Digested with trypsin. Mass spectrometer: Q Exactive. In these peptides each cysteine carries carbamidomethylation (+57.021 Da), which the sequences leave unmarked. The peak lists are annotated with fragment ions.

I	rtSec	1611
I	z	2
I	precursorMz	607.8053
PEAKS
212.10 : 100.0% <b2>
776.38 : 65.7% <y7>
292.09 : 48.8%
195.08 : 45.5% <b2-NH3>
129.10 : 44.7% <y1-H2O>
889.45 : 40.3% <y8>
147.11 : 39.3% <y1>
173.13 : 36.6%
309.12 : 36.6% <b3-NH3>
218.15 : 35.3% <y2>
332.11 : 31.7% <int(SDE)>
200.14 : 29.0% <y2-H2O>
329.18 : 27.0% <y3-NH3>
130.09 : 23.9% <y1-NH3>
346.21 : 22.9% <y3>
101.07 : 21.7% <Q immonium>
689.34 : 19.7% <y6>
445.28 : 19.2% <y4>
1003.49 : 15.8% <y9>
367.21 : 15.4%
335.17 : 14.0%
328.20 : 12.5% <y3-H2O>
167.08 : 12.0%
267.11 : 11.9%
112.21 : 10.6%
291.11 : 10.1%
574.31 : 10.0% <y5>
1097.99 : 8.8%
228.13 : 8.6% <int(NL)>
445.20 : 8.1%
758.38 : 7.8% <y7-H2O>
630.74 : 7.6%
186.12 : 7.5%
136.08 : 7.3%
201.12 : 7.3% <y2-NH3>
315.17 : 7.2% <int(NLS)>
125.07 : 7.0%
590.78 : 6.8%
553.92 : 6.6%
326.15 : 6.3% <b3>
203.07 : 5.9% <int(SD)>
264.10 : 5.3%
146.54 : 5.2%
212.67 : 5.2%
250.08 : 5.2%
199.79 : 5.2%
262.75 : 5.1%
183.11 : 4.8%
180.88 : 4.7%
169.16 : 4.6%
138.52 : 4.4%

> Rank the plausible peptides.
NPNLSDEVQAK
Confidence: confident, 99%

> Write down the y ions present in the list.
y1, y2, y3, y4, y5, y6, y7, y8 and y9.

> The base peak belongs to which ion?
The m/z 212.10 peak is b2, meaning the first 2 residues (NP), charge 1+.

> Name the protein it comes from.
Membrane lipoprotein TmpC (TPE_1411, S6A3W3, Treponema pedis), residues 323 to 333.